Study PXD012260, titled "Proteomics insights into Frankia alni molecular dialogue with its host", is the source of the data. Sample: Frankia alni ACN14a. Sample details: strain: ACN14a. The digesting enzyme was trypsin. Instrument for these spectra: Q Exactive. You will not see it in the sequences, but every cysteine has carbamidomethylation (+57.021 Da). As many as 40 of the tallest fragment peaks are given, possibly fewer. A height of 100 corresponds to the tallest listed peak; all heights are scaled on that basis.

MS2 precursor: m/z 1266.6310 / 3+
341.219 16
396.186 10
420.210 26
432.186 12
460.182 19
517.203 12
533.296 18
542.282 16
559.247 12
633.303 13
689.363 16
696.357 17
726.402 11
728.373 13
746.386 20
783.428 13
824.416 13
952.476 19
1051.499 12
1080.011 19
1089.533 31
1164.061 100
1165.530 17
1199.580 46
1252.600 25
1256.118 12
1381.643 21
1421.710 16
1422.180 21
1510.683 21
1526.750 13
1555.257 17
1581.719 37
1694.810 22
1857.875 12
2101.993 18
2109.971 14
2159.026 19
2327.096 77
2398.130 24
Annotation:
- y4, 420.210
- y5, 533.296
- y6, 696.357
- y7, 824.416
- y8, 952.476
- y9, 1089.533
- y10, 1252.600
- y11, 1381.643
- y12, 1510.683
- y13, 1581.719
- y14, 1694.810
- y15, 1857.875
- y17, 2101.993
- y17^2, 1051.499
- y18, 2159.026
- y18^2, 1080.011
- y20, 2327.096
- y20^2, 1164.061
- y21, 2398.130
- y21^2, 1199.580
- y22^2, 1256.118
- y27^2, 1526.750
- y28^2, 1555.257
- b3, 341.219
- b7, 689.363
- b8, 746.386
- b8-18, 728.373
- int(PITTE), 542.282
- int(PAGPFY), 633.303
Proposed peptides: {"VLQGAGYGPITTEIAPAGPFYLAEEYHQQYLSDAK": "99%"}
PTMs: none
Formula: C175H257N41O54
Theoretical neutral mass: 3796.8625 Da
Error: +2.3 ppm
Share of listed intensity explained: 82%
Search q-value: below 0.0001
Taxon: Frankia alni
Neutral mass: 3796.871 Da